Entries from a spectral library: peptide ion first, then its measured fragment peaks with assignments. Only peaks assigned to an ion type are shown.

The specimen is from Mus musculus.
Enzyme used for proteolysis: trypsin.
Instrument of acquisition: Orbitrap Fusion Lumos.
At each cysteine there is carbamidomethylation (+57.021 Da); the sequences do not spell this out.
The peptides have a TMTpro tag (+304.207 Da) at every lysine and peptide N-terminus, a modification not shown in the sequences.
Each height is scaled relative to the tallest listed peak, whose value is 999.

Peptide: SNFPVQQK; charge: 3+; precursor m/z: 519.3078
120.0805 300 F immonium
169.1331 141 int. PV-CO
197.1280 53 int. PV
281.6790 34 y2-NH3 2+
305.2139 145 whole tag
325.1865 46 int. PVQ
392.2459 103 b1
451.3192 502 y1
478.2939 74 a2
488.2782 49 b2-H2O
506.2886 746 b2
561.3672 56 y2-H2O
562.3510 142 y2-NH3
579.3776 185 y2
625.3619 457 a3
653.3568 999 b3
689.4252 146 y3-H2O
690.4093 170 y3-NH3
707.4357 135 y3
750.4091 42 b4
806.5034 41 y4
821.4822 55 a5
849.4768 74 b5
How sure: very strong

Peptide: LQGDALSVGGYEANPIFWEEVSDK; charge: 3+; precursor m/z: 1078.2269
120.0804 300 F immonium
136.0753 579 Y immonium
159.0911 145 W immonium
183.1487 422 int. PI-CO
201.1225 91 int. LS
211.1438 288 int. PI
212.1027 98 int. NP
265.1176 79 int. YE-CO
278.1132 88 int. GGY
293.1125 160 int. YE
305.2136 443 whole tag
306.1591 94 int. FW-CO
316.1287 100 int. WE
325.1862 102 int. NPI
334.1544 211 int. FW
358.2118 119 int. PIF
390.3024 207 a1
418.2978 634 b1
451.3192 938 y1
546.3559 339 b2
566.3465 285 y2
603.3777 113 b3
653.3777 702 y3
718.4036 976 b4
752.4462 315 y4
761.4467 85 a5
789.4408 953 b5
881.4872 253 y5
902.5244 999 b6
971.5455 678 b7-H2O
989.5555 629 b7
1010.5297 371 y6
1070.6138 368 b8-H2O
1088.6238 283 b8
1145.6423 125 b9
1196.6096 246 y7
1202.6676 279 b10
1365.7285 87 b11
1494.7693 164 b12
How sure: very strong

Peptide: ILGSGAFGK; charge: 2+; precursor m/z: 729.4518
120.0803 370 F immonium
273.1186 66 int. GSGA
305.2137 861 whole tag
390.3027 587 a1
418.2976 999 b1
451.3189 586 y1
503.3856 54 a2
508.3405 350 y2
531.3812 263 b2
588.4030 143 b3
647.4387 55 a4
655.4081 201 y3
675.4338 95 b4
726.4474 110 y4
732.4557 206 b5
775.4980 81 a6
783.4669 137 y5
803.4927 247 b6
870.4969 96 y6
927.5198 202 y7
950.5606 126 b7
1007.5800 48 b8
1040.6023 203 y8
How sure: very strong

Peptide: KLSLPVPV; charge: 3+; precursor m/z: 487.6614
197.1280 12 y2-H2O
215.1386 999 y2
305.2134 45 whole tag
709.5204 33 a1
737.5153 123 b1
822.6044 37 a2
850.5989 138 b2
909.6363 93 a3
919.6207 134 b3-H2O
937.6314 744 b3
1022.7204 485 a4
1032.7069 149 b4-H2O
1050.7153 847 b4
1119.7726 23 a5
1147.7678 107 b5
1218.8409 90 a6
1246.8358 81 b6
How sure: very strong

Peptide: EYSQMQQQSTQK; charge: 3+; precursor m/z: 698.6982
136.0754 135 Y immonium
257.1234 89 int. QQ
260.1050 78 int. QM
305.2139 368 whole tag
434.2560 507 b1
451.3190 596 y1
562.3511 136 y2-NH3
579.3761 204 y2
597.3192 416 b2
666.3414 170 b3-H2O
680.4246 138 y3
684.3505 305 b3
767.4575 219 y4
784.4151 208 a4
794.3992 184 b4-H2O
812.4089 999 b4
943.4473 339 b5
1043.5137 81 a6
1071.5068 176 b6
1199.5568 58 b7
How sure: very strong